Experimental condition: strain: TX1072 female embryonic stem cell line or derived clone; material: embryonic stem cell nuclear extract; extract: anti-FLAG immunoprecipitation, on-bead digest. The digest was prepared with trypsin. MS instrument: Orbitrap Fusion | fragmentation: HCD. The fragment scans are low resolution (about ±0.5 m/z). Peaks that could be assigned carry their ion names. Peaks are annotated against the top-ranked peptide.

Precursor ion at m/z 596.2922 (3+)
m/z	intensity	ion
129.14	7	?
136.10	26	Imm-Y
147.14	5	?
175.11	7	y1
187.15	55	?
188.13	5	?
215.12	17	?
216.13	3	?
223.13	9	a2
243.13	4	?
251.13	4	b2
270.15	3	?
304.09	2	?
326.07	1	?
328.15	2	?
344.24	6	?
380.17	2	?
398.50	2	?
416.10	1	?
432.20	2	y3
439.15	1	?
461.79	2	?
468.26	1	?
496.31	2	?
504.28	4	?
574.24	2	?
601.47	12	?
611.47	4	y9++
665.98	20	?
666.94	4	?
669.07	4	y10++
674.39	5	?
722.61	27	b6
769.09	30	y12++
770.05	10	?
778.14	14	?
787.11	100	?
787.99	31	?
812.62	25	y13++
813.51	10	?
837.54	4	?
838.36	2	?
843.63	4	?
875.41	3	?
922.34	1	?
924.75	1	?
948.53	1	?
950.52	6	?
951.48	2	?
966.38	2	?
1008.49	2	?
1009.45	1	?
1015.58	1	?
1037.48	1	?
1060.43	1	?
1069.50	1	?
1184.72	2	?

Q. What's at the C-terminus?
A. Arginine, written R.

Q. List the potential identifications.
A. {"YSSLDRDLIEYQER": 0.99}

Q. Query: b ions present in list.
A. b2 and b6.